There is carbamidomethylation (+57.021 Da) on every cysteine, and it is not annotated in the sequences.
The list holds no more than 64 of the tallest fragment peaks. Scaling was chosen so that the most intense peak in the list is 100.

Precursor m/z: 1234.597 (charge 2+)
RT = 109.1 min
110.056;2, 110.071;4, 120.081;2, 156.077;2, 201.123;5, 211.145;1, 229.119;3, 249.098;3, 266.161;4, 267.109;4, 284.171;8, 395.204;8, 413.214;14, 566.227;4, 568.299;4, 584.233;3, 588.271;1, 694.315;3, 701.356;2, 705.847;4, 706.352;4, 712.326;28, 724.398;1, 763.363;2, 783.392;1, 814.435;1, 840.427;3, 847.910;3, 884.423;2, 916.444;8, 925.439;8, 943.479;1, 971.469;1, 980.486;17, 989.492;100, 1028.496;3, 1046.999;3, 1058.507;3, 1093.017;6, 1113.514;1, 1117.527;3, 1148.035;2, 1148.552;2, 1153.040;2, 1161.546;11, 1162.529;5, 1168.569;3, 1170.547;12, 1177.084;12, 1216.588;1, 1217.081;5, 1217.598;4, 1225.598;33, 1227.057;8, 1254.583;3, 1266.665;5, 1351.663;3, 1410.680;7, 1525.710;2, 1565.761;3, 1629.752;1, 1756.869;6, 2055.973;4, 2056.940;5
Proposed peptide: DLFDPIIEDRHGGYKPSDEHK (0.99)
Mods: none | Bonds covered: 16 of 20 | Neutral mass: 2467.179 Da | Order not fixed by the main ion series: G12-Y14, P16-D18
Fragment assignments:
y17²⁺	989.49
precursor-H2O²⁺	1225.60
y6	712.33
y17-H2O²⁺	980.49
y3	413.21
y20²⁺	1177.08
b20²⁺	1161.55
y2	284.17
y3-H2O	395.20
y12	1410.68
b15	1756.87
b19²⁺	1093.02
a2	201.12
internal-EH	267.11
b18	2055.97
immonium H	110.07
y12²⁺ iso1	706.35
y2-H2O	266.16
internal-PIIED	568.30
y12²⁺	705.85
y18²⁺	1047.00
y6-H2O	694.32
b2	229.12
b18²⁺	1028.50
y20-NH3²⁺	1168.57
y10	1117.53
b9	1058.51
y11	1254.58
y7	840.43
b11	1351.66
internal-EH-H2O	249.10
y15²⁺	884.42
b6	701.36
y13	1525.71
y13²⁺	763.36
immonium F	120.08
b20-NH3²⁺	1153.04
internal-PI	211.15
b8	943.48
internal-PIIEDR	724.40
b5	588.27
b7	814.44

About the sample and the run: This one is from Homo sapiens. The sample: material: colorectal tissue, microdissected cells (FFPE); clinical group: adenoma. Proteolysis was carried out with trypsin. Fragment ions were generated by HCD.